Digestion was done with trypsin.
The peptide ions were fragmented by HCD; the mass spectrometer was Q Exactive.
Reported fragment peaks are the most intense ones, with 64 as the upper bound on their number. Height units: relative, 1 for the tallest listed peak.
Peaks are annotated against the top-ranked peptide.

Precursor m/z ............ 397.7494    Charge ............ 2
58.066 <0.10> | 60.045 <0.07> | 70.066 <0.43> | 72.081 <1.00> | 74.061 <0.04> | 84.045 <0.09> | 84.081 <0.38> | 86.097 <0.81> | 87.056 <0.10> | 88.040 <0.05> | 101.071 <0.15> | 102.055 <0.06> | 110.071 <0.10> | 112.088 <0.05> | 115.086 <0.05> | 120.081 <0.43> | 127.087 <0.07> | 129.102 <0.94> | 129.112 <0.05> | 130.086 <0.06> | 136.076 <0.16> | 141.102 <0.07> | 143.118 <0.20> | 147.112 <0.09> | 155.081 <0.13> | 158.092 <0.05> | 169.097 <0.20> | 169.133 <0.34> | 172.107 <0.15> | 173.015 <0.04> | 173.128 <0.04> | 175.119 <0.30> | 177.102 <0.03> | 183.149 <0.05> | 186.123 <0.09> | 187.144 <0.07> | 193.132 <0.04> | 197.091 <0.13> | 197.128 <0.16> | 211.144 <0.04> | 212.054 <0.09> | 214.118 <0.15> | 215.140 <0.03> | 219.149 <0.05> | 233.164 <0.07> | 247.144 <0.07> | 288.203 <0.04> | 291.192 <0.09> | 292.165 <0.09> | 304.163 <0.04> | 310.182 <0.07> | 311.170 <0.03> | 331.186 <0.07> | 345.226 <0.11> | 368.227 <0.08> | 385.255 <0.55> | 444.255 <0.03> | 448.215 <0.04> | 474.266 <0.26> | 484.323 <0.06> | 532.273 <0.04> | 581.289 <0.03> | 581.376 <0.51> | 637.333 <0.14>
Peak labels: y1 +R = 175.119, y2 +I = 288.203, y3 +P = 385.255, y4 +V = 484.323, y5 +P = 581.376, y5²⁺ = 291.192, b2 +VN = 214.118, b3 +P = 311.170, y1-NH3 = 158.092, y3-NH3 = 368.227, b2-NH3 = 197.091, a2 = 186.123, PV-CO internal = 169.133, PI-CO internal = 183.149, PV internal = 197.128, PI internal = 211.144, Imm-P = 70.066, Imm-V = 72.081, Imm-L/I = 86.097, Imm-N = 87.056, Imm-R-NH3 = 112.088, Imm-R = 129.112
First choice: VNPVPIR (firm, 98%)
Mods: none | Chemical formula: C36H63N11O9 | Monoisotopic mass: 793.4810 Da | Bonds covered: 5 of 6 | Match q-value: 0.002 | Precursor neutral mass: 793.484 Da | Stretches of unproven order: V1-N2